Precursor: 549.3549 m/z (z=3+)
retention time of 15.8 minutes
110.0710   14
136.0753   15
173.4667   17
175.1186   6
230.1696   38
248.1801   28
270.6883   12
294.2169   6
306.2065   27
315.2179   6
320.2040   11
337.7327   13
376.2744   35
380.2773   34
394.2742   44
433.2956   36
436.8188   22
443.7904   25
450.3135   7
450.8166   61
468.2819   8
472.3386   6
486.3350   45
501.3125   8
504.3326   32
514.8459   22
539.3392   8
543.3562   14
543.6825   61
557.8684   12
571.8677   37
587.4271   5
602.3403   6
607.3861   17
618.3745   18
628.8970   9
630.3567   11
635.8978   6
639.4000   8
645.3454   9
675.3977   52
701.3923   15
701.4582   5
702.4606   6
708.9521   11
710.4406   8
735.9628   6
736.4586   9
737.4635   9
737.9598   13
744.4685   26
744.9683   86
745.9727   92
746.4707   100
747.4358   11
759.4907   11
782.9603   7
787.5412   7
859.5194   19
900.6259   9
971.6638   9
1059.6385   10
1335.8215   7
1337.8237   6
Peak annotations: precursor-NH3+++ = 543.6825 | b4++ = 450.8166 | y5 = 675.3977 | b5++ = 486.3350 | b3++ = 394.2742 | intact tag = 230.1696 | b7++ = 571.8677 | y2 = 433.2956 | y1 = 376.2744 | y3 = 504.3326 | b6++ = 514.8459 | y7 = 859.5194 | y4 = 618.3745 | b8++ = 607.3861 | precursor-H2O+++ = 543.3562 | b2++ = 337.7327 | y9 = 1059.6385 | b5 = 971.6638 | b4 = 900.6259 | b3 = 787.5412 | b1++ = 294.2169 | b9++ = 635.8978 | b1 = 587.4271
Candidate sequences:
* [+229.1629]-K[+229.1629]SLLAGNAGK[+229.1629] - confident
Formula: C65[13C]12H135N16[15N]3O19 | Precursor error: -4.0 ppm | Bonds covered: 9 of 9 | Protein match: Nucleoporin NUP37 (NUP37, G0S2X1) | Residues: 187-196 | Organism: Chaetomium thermophilum | Neutral mass: 1645.043 Da | Residues whose order the peaks leave open: none

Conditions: The sample comes from Thermochaetoides thermophila. Recorded for this sample: strain: CGMCC 3.17990; material: mycelium; medium: CCM medium; time: 3 days growth; temperature: 30, 50 and 55 °C mixed in one TMT set; fraction: 17. Enzyme used for proteolysis: trypsin. MS/MS on Q Exactive Plus, fragmentation by HCD.